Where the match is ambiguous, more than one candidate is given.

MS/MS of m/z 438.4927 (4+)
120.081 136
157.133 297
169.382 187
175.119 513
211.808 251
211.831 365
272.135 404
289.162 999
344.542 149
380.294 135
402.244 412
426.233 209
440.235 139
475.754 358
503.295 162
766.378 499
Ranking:
1. MRINHNIAALNTLNR, very strong, 99%
Mods: none; Calculated monoisotopic mass: 1749.9421 Da; Precursor error: -0.2 ppm; Matched intensity: 67%; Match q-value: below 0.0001; From protein: Flagellin (hag, P02968); Location: 1-15; Taxon: Bacillus subtilis; Stretches of unproven order: M1-N6, A9-N11
What each peak is: {"y2": 289.162, "y1": 175.119, "b6": 766.378, "y3": 402.244, "y2-NH3": 272.135, "b8 2+": 475.754, "y4": 503.295, "b7 2+": 440.235}

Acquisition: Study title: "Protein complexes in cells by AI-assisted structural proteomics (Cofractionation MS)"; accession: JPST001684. Species of origin: Bacillus subtilis subsp. subtilis str. 168. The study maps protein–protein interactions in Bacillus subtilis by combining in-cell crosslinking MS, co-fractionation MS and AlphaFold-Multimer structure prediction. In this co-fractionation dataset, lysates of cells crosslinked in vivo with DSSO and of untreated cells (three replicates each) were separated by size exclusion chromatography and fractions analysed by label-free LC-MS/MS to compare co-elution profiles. Recorded for this sample: strain: 168. Digestion of the proteins employed trypsin. MS/MS acquired on Q Exactive.